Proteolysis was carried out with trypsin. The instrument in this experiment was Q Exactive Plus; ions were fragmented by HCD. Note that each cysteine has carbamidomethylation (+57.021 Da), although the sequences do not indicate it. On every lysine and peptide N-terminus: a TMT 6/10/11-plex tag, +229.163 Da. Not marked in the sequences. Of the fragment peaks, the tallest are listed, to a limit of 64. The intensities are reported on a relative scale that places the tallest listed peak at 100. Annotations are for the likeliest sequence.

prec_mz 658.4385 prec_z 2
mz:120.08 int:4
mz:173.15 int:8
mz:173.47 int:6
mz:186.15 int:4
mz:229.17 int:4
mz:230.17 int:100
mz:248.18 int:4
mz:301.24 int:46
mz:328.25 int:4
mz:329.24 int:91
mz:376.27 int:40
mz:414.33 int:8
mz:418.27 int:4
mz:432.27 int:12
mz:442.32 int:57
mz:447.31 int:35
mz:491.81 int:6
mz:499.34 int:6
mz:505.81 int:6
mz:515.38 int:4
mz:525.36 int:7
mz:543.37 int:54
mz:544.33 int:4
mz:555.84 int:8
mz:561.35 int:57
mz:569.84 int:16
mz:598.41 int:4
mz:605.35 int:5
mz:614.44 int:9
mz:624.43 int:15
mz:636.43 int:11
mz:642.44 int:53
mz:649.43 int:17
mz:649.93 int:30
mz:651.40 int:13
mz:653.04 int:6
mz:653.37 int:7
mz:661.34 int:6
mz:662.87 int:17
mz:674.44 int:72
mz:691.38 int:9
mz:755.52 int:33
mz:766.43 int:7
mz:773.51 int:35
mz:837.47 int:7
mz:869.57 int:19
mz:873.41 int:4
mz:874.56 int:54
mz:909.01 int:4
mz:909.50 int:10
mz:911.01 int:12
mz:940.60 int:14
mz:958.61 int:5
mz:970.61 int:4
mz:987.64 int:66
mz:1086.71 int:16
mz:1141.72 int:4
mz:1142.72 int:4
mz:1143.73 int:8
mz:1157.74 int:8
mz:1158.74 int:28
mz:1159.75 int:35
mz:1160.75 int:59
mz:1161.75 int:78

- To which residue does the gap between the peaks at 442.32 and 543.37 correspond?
  Measured gap 101.05 versus residue mass 101.05: a match to threonine (T).

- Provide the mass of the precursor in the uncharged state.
  The neutral mass is 1314.862 Da, from (m/z − 1.00728) × 2.

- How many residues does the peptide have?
  Its length is 8 residues.

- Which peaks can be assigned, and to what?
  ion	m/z
intact tag	230.17
a1	301.24
b1	329.24
y1	376.27
a2	414.33
b2	442.32
y2	447.31
a3	515.38
b3-18	525.36
b3	543.37
y3-17	544.33
y3	561.35
a4	614.44
b4-18	624.43
b4	642.44
prec-18^2	649.43
prec-17^2	649.93
y4	674.44
b5	755.52
y5	773.51
b6	869.57
y6	874.56
b7	940.60
y7-17	970.61
y7	987.64

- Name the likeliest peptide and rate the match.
  VLTVINAK (confidence 99%)

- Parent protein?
  Dolichyl-diphosphooligosaccharide--protein glycosyltransferase subunit STT3 (CTHT_0009650, G0S0D7, Chaetomium thermophilum), residues 59 to 66.

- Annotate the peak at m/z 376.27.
  You are looking at y1 at m/z 376.27, which corresponds to the last residue (K), charge 1+.

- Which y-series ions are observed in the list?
  y1, y2, y3, y4, y5, y6 and y7.